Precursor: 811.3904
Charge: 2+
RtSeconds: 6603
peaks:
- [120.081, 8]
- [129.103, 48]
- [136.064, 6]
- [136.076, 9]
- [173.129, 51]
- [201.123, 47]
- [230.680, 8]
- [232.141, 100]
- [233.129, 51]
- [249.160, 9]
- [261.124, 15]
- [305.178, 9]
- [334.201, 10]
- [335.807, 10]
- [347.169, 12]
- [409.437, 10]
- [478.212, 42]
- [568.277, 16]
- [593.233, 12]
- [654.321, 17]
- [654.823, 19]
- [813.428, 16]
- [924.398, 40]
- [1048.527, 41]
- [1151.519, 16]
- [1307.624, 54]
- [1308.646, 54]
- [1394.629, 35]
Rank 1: KVENNLISMDMN[Deamidated]GR - almost certain
Mods: deamidation on N12 | Theoretical neutral mass: 1620.7600 Da | Explained intensity: 36% | Bonds covered: 7 of 13 | Order not fixed by the main ion series: K1-V2, E3-N4, N5-L6, I7-M9, G13-R14
Matched peaks: y2 = 232.141 | y3 = 347.169 | y4 = 478.212 | b5-NH3 = 568.277 | y5 = 593.233 | y8 = 924.398 | y10 = 1151.519 | y12 = 1394.629

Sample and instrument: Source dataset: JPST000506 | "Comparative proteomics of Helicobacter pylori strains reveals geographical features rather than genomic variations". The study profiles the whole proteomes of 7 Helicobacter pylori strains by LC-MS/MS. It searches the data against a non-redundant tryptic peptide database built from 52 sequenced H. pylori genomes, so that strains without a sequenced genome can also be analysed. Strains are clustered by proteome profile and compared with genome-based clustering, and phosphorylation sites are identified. Conditions of this sample: organism: Helicobacter pylori. Digestion protease: trypsin.